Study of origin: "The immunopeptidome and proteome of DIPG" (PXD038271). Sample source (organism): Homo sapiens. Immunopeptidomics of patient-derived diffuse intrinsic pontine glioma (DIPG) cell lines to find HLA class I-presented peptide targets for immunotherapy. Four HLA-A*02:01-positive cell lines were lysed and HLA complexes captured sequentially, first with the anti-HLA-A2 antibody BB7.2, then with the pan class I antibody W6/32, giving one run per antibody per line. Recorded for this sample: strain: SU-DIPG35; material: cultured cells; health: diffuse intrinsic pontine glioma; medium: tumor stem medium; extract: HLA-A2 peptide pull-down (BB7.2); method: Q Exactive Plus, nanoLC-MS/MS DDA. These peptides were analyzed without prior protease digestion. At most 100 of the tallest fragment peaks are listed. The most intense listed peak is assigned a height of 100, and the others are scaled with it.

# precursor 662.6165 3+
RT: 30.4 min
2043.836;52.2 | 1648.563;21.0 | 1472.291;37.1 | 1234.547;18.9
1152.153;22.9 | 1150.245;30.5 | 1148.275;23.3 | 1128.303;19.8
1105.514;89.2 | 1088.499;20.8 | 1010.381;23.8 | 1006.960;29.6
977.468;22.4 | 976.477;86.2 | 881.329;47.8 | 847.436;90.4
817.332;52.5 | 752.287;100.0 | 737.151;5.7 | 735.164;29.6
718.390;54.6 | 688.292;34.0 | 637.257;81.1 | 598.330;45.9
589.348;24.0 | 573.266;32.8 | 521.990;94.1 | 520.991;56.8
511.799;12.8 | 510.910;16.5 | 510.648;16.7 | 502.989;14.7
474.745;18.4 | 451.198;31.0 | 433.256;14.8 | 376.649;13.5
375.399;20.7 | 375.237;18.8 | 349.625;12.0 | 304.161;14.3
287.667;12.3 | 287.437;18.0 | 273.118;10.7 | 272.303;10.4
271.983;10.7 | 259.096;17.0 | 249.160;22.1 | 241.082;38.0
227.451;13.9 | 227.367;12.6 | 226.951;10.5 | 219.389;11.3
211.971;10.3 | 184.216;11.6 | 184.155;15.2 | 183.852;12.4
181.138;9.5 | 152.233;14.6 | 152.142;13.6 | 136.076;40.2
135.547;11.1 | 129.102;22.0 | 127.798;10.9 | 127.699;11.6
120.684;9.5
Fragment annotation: 304.16 (y2), 451.20 (y3), 637.26 (y5), 752.29 (y6), 376.65 (y6(2+)), 881.33 (y7), 1010.38 (y8), 433.26 (b3), 589.35 (b5), 718.39 (b6), 847.44 (b7), 976.48 (b8), 1105.51 (b9), 1234.55 (b10), 573.27 (y5-CH4SO), 688.29 (y6-CH4SO), 817.33 (y7-CH4SO), 1088.50 (b9-NH3), 249.16 (a2), 136.08 (Imm-Y)
Best candidate: YIRGVEEEEEDGEM(ox)RE
Match confidence: almost certain
Other candidates: none close
Mods: oxidation on M14; Formula: C80H124N22O35S; Calculated mass: 1984.8320 Da; Bonds covered: 10 of 15; Precursor neutral mass: 1984.828 Da